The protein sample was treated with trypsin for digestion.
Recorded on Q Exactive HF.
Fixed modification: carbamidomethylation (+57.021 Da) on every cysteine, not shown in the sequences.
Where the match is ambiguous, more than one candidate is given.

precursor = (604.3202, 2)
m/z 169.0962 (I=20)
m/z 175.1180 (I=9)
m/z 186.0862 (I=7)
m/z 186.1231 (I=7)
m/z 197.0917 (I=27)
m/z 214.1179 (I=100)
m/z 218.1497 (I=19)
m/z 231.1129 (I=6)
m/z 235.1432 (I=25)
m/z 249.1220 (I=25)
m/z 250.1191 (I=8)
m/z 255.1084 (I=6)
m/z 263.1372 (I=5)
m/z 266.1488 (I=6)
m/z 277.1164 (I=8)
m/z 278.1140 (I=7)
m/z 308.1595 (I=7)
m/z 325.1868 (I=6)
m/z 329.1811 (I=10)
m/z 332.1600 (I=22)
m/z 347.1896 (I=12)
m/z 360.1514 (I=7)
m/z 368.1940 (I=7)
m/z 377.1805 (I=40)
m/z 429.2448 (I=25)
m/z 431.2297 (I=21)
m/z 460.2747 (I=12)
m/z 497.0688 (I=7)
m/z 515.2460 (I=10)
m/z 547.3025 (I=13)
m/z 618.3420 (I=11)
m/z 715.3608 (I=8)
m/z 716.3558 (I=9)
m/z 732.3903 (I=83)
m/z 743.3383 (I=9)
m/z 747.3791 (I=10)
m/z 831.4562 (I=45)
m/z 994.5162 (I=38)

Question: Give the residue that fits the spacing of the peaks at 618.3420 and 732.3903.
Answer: Observed 114.0483, residue mass 114.0429, matched to asparagine (N).

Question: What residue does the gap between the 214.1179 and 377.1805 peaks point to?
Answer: Gap of 163.0626 observed, consistent with residue mass 163.0633 for tyrosine (Y).

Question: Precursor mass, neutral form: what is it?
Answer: (m/z − 1.00728) × 2 = 1206.626 Da.

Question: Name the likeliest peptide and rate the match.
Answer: VNYVNASIEAK, 99%

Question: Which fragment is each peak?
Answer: internal NA = 186.0862, a2 = 186.1231, b2-NH3 = 197.0917, b2 = 214.1179, y2 = 218.1497, internal YV-CO = 235.1432, internal NY-CO = 250.1191, internal YV = 263.1372, internal NY = 278.1140, y3-H2O = 329.1811, y3 = 347.1896, b3-NH3 = 360.1514, b3 = 377.1805, y4 = 460.2747, y5 = 547.3025, y6 = 618.3420, y7-NH3 = 715.3608, y7 = 732.3903, y8 = 831.4562, y9 = 994.5162